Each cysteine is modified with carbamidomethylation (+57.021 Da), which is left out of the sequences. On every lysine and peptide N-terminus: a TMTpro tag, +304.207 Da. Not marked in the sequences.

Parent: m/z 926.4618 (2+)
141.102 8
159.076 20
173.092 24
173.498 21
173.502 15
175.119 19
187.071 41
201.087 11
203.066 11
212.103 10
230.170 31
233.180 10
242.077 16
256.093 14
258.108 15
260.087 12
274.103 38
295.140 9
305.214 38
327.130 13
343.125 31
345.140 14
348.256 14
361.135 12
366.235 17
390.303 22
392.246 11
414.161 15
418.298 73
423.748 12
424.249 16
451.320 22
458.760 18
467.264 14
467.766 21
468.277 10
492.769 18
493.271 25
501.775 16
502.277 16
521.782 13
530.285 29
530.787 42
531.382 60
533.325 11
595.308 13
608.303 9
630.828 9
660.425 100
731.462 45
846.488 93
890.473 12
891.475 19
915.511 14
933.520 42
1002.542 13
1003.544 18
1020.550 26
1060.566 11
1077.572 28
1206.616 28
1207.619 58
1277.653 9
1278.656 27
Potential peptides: {"LLEADSSGEATGDSVP": "very strong"}
Modifications: only the fixed ones
Chemical formula: C71[13C]7H127N17[15N]2O32
Monoisotopic mass: 1850.9070 Da
Error: +1.1 ppm
Bond coverage: 10 of 15
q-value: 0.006
Protein match: Thiamine-triphosphatase (Thtpa, Q8CGV7)
Species: Rattus norvegicus
Neutral mass: 1850.909 Da
Order not fixed by the main ion series: T11-P16
Fragment assignments:
141.102 8 n/a
159.076 20 n/a
173.092 24 n/a
173.498 21 n/a
173.502 15 n/a
175.119 19 n/a
187.071 41 n/a
201.087 11 n/a
203.066 11 n/a
212.103 10 n/a
230.170 31 n/a
233.180 10 n/a
242.077 16 GDS-H2O internal
256.093 14 ADS-H2O internal
258.108 15 GEA internal
260.087 12 GDS internal
274.103 38 ADS internal
295.140 9 n/a
305.214 38 cleaved tag
327.130 13 n/a
343.125 31 n/a
345.140 14 SGEA internal
348.256 14 n/a
361.135 12 ADSS internal
366.235 17 n/a
390.303 22 a1
392.246 11 n/a
414.161 15 n/a
418.298 73 b1
423.748 12 n/a
424.249 16 n/a
451.320 22 n/a
458.760 18 n/a
467.264 14 n/a
467.766 21 n/a
468.277 10 n/a
492.769 18 n/a
493.271 25 n/a
501.775 16 n/a
502.277 16 n/a
521.782 13 n/a
530.285 29 n/a
530.787 42 n/a
531.382 60 b2
533.325 11 n/a
595.308 13 n/a
608.303 9 n/a
630.828 9 n/a
660.425 100 b3
731.462 45 b4
846.488 93 b5
890.473 12 n/a
891.475 19 n/a
915.511 14 b6-H2O
933.520 42 b6
1002.542 13 b7-H2O
1003.544 18 n/a
1020.550 26 b7
1060.566 11 n/a
1077.572 28 b8
1206.616 28 b9
1207.619 58 n/a
1277.653 9 b10
1278.656 27 n/a

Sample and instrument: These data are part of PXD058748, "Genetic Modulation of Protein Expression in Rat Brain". Organism(s): Rattus norvegicus. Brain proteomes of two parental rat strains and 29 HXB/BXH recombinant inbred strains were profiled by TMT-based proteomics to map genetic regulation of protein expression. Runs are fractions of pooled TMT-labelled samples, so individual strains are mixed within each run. Peptides were produced with trypsin as the protease. Which instrument and fragmentation? Orbitrap Fusion and HCD.